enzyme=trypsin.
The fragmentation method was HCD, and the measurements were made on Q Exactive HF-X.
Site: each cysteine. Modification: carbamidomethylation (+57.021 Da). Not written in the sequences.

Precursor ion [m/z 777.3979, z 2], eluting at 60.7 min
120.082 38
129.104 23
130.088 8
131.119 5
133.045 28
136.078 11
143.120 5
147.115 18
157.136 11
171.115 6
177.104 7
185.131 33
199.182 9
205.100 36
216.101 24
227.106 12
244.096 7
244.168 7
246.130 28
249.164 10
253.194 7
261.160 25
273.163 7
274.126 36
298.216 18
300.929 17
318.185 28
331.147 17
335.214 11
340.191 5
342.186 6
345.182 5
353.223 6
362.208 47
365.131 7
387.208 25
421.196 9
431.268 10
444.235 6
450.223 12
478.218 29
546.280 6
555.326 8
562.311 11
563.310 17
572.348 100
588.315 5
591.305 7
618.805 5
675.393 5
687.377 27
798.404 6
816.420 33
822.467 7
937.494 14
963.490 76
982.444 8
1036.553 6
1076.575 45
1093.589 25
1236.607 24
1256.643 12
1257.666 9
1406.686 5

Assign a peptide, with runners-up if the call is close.
FGLCLFEDPITNK (near certain)

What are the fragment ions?
y1 (147.115), y2 (261.160), y3 (362.208), y5 (572.348), y6 (687.377), y7 (816.420), y8 (963.490), y9 (1076.575), y10 (1236.607), y10 2+ (618.805), b2 (205.100), b3 (318.185), b4 (478.218), b5 (591.305), b8 (982.444), y1-H2O (129.104), y1-NH3 (130.088), y3-NH3 (345.182), y5-NH3 (555.326), y7-H2O (798.404), a2 (177.104), a4 (450.223), a5 (563.310), internal GL-CO (143.120), internal GL (171.115), internal TN (216.101), internal LC-CO (246.130), internal LC (274.126), internal GLC (331.147), internal CLF (421.196), internal GLCL (444.235), immonium F (120.082), immonium C(cam) (133.045)

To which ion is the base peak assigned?
mz=572.348; ion=y5; description=the last 5 residues (PITNK), charge 1+

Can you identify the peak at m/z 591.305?
That's b5 at m/z 591.305, in other words the first 5 residues (FGLCL), charge 1+.

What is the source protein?
Sucrose-6-phosphate hydrolase (RAK27_02520, A0AAW9JPM2, Carnobacterium maltaromaticum), residues 385 to 397.